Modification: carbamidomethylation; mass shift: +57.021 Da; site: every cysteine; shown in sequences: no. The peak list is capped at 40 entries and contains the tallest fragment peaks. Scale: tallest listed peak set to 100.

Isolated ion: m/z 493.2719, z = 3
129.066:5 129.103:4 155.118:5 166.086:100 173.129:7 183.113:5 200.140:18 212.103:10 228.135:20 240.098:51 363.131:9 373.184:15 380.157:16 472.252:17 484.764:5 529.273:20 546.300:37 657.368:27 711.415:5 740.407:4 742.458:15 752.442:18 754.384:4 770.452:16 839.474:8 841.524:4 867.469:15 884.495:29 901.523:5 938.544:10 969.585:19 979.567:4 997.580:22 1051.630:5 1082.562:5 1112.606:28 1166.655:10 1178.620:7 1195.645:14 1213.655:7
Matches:
1) RSEVGKINLDTVF (very high, 99%)
Modifications: none | Elemental formula: C65H108N18O21 | Theoretical neutral mass: 1476.7936 Da | Precursor mass error: +0.2 ppm | Intensity explained: 65% | Cleavages seen: 10 of 12 | From protein: Stomatin-like protein stl-1 (stl-1, H2FLJ1) | Protein positions: 135-147 | Taxon: Caenorhabditis elegans
Ions assigned:
166.086 y1+
884.495 b8+
1112.606 b10+
657.368 b6+
997.580 b9+
228.135 int(IN)
529.273 b5+
969.585 a9+
200.140 int(IN-CO)
752.442 b7-H2O+
472.252 b4+
770.452 b7+
867.469 b8-NH3+
373.184 b3+
742.458 a7+
1195.645 b11-H2O+
1213.655 b11+
979.567 b9-H2O+

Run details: Taxonomy: Caenorhabditis elegans. Conditions of this sample: strain: syp-4::ha(ie29); gfp::cosa-1(meIs8); genotype: HA-tagged SYP-4, GFP-tagged COSA-1; material: meiotic nuclei from germline; time: young adult (48 hours after L1); medium: peptone-enriched nematode growth medium with E. coli OP50; treatment: bait: anti-HA antibody (SYP-4::HA); extract: anti-HA immunoprecipitation, in-gel digestion. The digestion used chymotrypsin.